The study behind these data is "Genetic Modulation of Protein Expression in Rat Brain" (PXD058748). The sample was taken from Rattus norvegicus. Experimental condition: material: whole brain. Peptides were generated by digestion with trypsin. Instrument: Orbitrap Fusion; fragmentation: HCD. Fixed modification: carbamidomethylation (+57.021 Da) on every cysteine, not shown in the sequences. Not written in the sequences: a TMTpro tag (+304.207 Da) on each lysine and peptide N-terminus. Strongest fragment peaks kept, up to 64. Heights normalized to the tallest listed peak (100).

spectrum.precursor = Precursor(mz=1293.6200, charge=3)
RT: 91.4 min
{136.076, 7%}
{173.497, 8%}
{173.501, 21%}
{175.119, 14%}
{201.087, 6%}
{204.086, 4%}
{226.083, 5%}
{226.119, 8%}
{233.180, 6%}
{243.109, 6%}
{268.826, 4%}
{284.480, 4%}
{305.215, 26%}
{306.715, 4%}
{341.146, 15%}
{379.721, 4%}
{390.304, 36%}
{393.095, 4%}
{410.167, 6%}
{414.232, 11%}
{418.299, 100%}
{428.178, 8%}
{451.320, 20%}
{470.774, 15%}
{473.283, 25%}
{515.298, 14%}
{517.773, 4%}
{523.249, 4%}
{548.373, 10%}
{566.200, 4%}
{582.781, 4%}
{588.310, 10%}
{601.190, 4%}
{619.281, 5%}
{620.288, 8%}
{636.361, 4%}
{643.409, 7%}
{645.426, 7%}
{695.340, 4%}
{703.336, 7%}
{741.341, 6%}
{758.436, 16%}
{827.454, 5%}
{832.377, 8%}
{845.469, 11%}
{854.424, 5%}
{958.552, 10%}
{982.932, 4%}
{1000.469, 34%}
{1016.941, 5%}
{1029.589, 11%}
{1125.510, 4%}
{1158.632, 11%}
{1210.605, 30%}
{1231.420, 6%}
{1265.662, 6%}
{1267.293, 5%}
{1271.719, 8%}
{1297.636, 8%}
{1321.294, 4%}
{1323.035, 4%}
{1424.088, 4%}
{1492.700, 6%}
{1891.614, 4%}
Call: IPQDSIAEIYNQWEEQGM[+15.9949]ESPLPAEDDNAIR, probability 0.98
PTMs: oxidation on M18 | Elemental formula: C161[13C]7H257N41[15N]2O60S | Theoretical neutral mass: 3877.8277 Da | Explained intensity: 62% | Cleavages seen: 16 of 30 | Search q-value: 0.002 | From protein: Nuclear pore complex protein Nup107 (Nup107, P52590) | Organism: Rattus norvegicus | Neutral mass: 3877.838 Da | Order not shown by the fragments: P2-Q3, Y10-E19, P21-L22, P23-A24, N28-I30
Matched peaks:
175.119	y1
473.283	y4
588.310	y5
703.336	y6
832.377	y7
1000.469	y9
1210.605	y11
1297.636	y12
418.299	b1
643.409	b3
758.436	b4
845.469	b5
958.552	b6
1029.589	b7
1158.632	b8
1271.719	b9
827.454	b5-H2O
390.304	a1
201.087	internal AE
226.119	internal PQ
243.109	internal NQ
341.146	internal PQD
428.178	internal PQDS
136.076	Y immonium
305.215	intact tag